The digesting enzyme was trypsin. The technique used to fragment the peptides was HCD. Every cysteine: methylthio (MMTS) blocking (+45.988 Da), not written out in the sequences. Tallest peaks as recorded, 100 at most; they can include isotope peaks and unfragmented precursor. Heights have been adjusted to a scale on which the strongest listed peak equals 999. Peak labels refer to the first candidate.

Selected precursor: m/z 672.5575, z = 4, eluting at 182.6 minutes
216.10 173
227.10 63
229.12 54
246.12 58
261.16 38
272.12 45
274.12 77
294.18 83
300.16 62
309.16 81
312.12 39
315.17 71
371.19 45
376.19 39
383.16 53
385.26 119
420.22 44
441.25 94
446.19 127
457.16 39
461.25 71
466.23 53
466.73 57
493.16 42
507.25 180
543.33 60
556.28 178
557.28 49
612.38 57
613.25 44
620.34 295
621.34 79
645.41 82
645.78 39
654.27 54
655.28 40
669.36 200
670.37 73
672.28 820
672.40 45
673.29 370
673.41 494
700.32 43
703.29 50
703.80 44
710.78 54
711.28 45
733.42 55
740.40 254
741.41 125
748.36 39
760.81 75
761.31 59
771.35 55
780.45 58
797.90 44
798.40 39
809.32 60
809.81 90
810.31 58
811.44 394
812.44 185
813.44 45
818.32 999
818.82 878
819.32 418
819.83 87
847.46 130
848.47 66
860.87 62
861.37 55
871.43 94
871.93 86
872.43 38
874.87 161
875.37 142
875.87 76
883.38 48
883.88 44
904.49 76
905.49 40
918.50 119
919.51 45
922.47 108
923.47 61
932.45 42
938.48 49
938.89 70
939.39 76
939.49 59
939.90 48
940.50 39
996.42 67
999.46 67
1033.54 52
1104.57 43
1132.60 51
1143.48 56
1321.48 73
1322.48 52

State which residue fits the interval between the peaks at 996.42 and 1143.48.
The gap amounts to 147.06; the matching residue is phenylalanine (F) at residue mass 147.07.

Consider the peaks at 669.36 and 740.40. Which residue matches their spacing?
It works out to 71.04, which fits alanine (A) (residue mass 71.04).

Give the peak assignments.
y2 294.18; y3 441.25; y4 556.28; y5 669.36; y6 740.40; y7 811.44; y8 939.49; b2 216.10; b3 315.17; b8 996.42; b9 1143.48; b10^2 645.78; b11^2 703.29; b12^2 760.81; b13^2 818.32; b14^2 874.87; b15^2 938.89; y8-17 922.47; y8-18^2 461.25; b13-18^2 809.32; b13-17^2 809.81; internal DL 229.12; internal AID 300.16; internal AAID 371.19; internal IDF 376.19; internal FDDD 493.16; y4 M+1 557.28; y5 M+1 670.37; b11^2 M+1 703.80; y6 M+1 741.41; b12^2 M+1 761.31; b13-17^2 M+1 810.31; y7 M+1 812.44; y7 M+2 813.44; b13^2 M+1 818.82; b13^2 M+2 819.32; b13^2 M+3 819.83; b14^2 M+1 875.37; b14^2 M+2 875.87; y8-17 M+1 923.47; b15^2 M+1 939.39; b15^2 M+2 939.90; y8 M+1 940.50

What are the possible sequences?
TNVYDHEHFFDDDLQAAIDFFK
Certainty: 0.99

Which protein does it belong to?
Little elongation complex subunit 1 (Ice1, E9Q286), residues 316 to 337.

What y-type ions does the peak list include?
y2, y3, y4, y5, y6, y7 and y8.

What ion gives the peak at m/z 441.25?
What appears at m/z 441.25 is y3, namely the last 3 residues (FFK), charge 1+.

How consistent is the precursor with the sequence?
The calculated m/z equals 672.5567; accordingly, the error equals +1.2 ppm.